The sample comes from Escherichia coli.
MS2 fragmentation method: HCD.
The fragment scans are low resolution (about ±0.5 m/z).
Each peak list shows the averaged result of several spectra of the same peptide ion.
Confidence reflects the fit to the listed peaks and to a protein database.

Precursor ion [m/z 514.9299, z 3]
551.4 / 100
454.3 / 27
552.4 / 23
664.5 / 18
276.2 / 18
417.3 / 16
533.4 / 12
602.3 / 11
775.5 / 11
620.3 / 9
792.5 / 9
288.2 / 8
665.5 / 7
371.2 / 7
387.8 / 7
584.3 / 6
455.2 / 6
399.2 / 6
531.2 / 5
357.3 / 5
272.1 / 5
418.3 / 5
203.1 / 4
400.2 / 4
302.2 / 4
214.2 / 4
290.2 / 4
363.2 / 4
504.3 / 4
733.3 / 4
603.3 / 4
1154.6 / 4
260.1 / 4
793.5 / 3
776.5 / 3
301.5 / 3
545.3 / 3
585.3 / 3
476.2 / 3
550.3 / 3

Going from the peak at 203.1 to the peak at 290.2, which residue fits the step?
A residue mass of 87.0, that of serine (S), matches the observed gap of 87.1.

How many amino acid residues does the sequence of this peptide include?
Peptide length = 15 residues.

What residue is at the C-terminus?
Lysine [K].

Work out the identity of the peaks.
664.5 (y6) | 792.5 (y7) | 1154.6 (y11) | 203.1 (b2) | 290.2 (b3) | 476.2 (b5) | 620.3 (b7) | 276.2 (y2-H2O) | 775.5 (y7-NH3) | 272.1 (b3-H2O) | 371.2 (b4-H2O) | 602.3 (b7-H2O) | 733.3 (b8-H2O) | 603.3 (b7-H2O M+1) | 665.5 (y6 M+1) | 776.5 (y7-NH3 M+1) | 793.5 (y7 M+1)

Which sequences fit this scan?
MASVSSGMQL(+6.02)PPGFK, secure

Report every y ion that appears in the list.
y6, y7 and y11.